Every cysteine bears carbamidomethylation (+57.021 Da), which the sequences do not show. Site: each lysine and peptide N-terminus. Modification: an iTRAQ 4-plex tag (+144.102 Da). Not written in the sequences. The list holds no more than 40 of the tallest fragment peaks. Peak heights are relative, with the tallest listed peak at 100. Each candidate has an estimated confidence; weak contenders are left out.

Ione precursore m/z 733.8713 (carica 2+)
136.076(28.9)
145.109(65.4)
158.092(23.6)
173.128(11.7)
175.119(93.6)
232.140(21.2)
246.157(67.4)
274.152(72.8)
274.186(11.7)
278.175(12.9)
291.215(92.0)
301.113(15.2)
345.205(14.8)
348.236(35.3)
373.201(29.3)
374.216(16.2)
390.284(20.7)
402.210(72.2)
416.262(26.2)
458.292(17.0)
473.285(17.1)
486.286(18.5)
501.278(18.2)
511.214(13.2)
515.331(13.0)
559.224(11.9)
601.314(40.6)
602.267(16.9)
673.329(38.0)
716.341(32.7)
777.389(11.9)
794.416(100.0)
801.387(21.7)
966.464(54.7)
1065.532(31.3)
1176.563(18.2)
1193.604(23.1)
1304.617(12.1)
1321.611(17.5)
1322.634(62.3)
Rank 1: EQVGDQYQTVR [0.99]
Elemental formula: C59[13C]3H99N18[15N]O22
Theoretical neutral mass: 1465.7283 Da
Share of listed intensity explained: 59%
Bond coverage: 7 of 10
Peak identities:
136.076(28.9) (immonium Y)
145.109(65.4) (cleaved tag)
158.092(23.6) (y1-NH3)
173.128(11.7) (none)
175.119(93.6) (y1)
232.140(21.2) (none)
246.157(67.4) (a1)
274.152(72.8) (b1)
274.186(11.7) (y2)
278.175(12.9) (none)
291.215(92.0) (none)
301.113(15.2) (GDQ internal)
345.205(14.8) (none)
348.236(35.3) (none)
373.201(29.3) (none)
374.216(16.2) (a2)
390.284(20.7) (none)
402.210(72.2) (b2)
416.262(26.2) (none)
458.292(17.0) (none)
473.285(17.1) (a3)
486.286(18.5) (none)
501.278(18.2) (b3)
511.214(13.2) (none)
515.331(13.0) (none)
559.224(11.9) (none)
601.314(40.6) (none)
602.267(16.9) (none)
673.329(38.0) (b5)
716.341(32.7) (none)
777.389(11.9) (y6-NH3)
794.416(100.0) (y6)
801.387(21.7) (b6)
966.464(54.7) (y8)
1065.532(31.3) (y9)
1176.563(18.2) (y10-NH3)
1193.604(23.1) (none)
1304.617(12.1) (none)
1321.611(17.5) (none)
1322.634(62.3) (none)

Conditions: organism=Mus musculus. Sample conditions: material: sperm; itraq mix: Cmtm4 knockout and wild type. Proteolysis: trypsin. Acquisition instrument: Q Exactive.